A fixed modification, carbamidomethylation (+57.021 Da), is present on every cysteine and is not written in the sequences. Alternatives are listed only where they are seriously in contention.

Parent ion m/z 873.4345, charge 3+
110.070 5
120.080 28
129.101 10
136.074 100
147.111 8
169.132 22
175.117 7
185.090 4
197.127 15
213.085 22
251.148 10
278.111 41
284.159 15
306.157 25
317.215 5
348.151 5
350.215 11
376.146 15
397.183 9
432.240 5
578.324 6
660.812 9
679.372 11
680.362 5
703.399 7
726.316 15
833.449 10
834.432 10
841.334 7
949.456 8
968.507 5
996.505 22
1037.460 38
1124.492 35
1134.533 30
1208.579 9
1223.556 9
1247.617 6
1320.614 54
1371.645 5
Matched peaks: 147.111 is y1; 317.215 is y3; 432.240 is y4; 834.432 is y8; 949.456 is y9; 1134.533 is y11; 1247.617 is y12; 251.148 is b2; 350.215 is b3; 578.324 is b5; 679.372 is b6; 833.449 is b8; 996.505 is b9; 1208.579 is b11; 1371.645 is b12; 129.101 is y1-H2O; 968.507 is a9; 185.090 is PD-CO internal; 213.085 is PD internal; 376.146 is YPD internal; 110.070 is imm. H; 136.074 is imm. Y
Peptide candidates:
1. IHVLDTPGYPDYIGQDMSALDAVK	high, 99%
Mods: none; Elemental formula: C117H180N28O38S; Mass error: +3.2 ppm; Explained intensity: 48%; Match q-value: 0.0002; Stretches of unproven order: I1-H2, L4-D5, P7-G8, P10-D11, G14-Q15, M17-L20, A22-V23
Likely interfering peptide: GGYFPVSPVDSFADMR/2 at m/z 872.90, with 175.117 is y1; 278.111 is b3; 306.157 is y2; 726.316 is y6; 1037.460 is y9; 1124.492 is y10; 1223.556 is y11; 1320.614 is y12

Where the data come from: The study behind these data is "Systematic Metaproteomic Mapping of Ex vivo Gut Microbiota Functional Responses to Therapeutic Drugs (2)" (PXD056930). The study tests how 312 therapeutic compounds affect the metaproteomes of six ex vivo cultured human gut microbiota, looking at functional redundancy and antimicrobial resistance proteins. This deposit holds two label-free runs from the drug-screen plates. Peptides were generated by digestion with trypsin. Precursors were fragmented using HCD; instrument: Orbitrap Exploris 480.